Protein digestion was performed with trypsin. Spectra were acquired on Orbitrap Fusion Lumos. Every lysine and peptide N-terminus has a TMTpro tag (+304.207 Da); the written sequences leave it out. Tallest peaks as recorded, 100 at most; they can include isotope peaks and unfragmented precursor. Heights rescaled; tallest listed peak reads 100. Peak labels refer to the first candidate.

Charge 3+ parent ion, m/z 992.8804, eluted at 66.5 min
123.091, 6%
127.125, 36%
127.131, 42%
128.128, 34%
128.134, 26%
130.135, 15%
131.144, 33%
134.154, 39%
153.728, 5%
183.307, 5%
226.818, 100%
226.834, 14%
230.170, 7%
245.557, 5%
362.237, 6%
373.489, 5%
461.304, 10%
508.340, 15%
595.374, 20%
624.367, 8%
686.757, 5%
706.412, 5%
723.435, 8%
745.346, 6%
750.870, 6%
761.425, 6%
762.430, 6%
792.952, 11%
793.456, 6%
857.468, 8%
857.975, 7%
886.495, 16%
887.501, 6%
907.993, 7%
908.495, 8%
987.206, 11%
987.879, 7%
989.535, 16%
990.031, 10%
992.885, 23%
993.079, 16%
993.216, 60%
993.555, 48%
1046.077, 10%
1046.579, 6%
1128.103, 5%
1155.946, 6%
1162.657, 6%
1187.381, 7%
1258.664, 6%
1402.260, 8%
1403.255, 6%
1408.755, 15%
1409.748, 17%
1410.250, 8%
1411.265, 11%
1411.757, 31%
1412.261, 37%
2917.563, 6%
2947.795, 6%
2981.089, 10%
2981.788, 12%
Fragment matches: y2 at 508.34; y3 at 595.37; y4 at 723.44; y5 at 886.50; y7 at 1162.66; y15++ at 1258.66; b1 at 362.24; b2 at 461.30; b3 at 624.37; b4 at 761.43; b8++ at 792.95; b9++ at 857.47; b10++ at 907.99; b11++ at 989.54; b12++ at 1046.08; y4-NH3 at 706.41; prec-NH3+++ at 987.21; prec+++ at 992.89; reporter ion at 127.13; reporter ion at 127.13; reporter ion at 128.13; reporter ion at 128.13; reporter ion at 130.14; reporter ion at 131.14; reporter ion at 134.15; b4 isotope at 762.43; b8++ isotope at 793.46; b9++ isotope at 857.98; y5 isotope at 887.50; b10++ isotope at 908.50; b11++ isotope at 990.03; prec+++ isotope at 993.22; prec+++ 2nd isotope at 993.56; b12++ isotope at 1046.58
Top hit: GVYHLYKDETYLYQSGK, very high
Chemical formula: C120[13C]21H213N25[15N]6O38 | Theoretical neutral mass: 2975.6214 Da | Cleavages seen: 12 of 16 | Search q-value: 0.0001 | Neutral mass: 2975.619 Da | Residues whose order the peaks leave open: L5-D8, G16-K17